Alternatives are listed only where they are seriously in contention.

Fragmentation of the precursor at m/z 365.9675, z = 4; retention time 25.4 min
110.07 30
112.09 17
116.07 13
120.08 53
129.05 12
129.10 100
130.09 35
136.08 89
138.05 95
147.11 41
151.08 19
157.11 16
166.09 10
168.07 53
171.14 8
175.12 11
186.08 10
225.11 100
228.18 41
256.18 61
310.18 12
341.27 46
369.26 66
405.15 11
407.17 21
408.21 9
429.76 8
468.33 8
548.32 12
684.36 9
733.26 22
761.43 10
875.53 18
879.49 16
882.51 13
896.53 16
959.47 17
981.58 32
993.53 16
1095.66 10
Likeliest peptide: RVIVNHRIYYK
Confidence: 0.99
Calculated monoisotopic mass: 1459.8412 Da
Precursor mass error: -0.2 ppm
Matched intensity: 56%
Bonds covered: 7 of 10
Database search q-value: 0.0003
Source protein: Protein fem-1 homolog C (FEM1C, Q96JP0)
Protein positions: 592-602
Organism: Homo sapiens
Precursor neutral mass: 1459.841 Da
Order taken from the database: R1-V2, H6-R7, I8-Y9
Peak labels:
H immonium	110.07
R-NH3 immonium	112.09
b2-NH3²⁺	120.08
y1-H2O	129.10
y1-NH3	130.09
Y immonium	136.08
y1	147.11
a2	228.18
b2	256.18
y2	310.18
a3	341.27
b3	369.26
int(NHR)	408.21
b7-NH3²⁺	429.76
b4	468.33
b7	875.53
y6	879.49
y7	993.53

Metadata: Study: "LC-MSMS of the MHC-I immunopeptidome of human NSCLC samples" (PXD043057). organism=Homo sapiens. Recorded for this sample: material: lung tumor tissue; clinical group: non-small cell lung carcinoma; extract: MHC class I immunoprecipitation (W6/32), eluted peptides. The spectra come from peptides that were not subjected to protease digestion. Measurements were performed with orbitrap as the instrument.